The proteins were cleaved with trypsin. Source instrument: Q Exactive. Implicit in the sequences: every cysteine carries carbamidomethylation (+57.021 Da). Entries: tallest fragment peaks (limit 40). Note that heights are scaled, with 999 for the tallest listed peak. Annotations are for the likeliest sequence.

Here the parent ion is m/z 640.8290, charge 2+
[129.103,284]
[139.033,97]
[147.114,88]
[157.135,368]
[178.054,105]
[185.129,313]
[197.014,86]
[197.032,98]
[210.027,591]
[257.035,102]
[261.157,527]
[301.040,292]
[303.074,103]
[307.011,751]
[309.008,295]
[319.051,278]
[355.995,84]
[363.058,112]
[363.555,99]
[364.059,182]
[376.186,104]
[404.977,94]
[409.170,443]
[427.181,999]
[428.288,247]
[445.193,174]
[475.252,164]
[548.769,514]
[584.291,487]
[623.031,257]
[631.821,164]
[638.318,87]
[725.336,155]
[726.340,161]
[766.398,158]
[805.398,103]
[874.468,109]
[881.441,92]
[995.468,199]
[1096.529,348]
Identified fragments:
261.157: y3
548.769: y10 2+
584.291: y11 2+
157.135: a2
1096.529: y10
185.129: b2
129.103: y1-H2O
631.821: precursor-H2O 2+
475.252: y5
376.186: y4
881.441: y8
147.114: y1
638.318: y6
Top hit: IATNDKYVDGGK [99%]
Formula: C55H89N15O20
Calculated mass: 1279.6408 Da
Intensity explained: 36%
Bonds covered: 8 of 11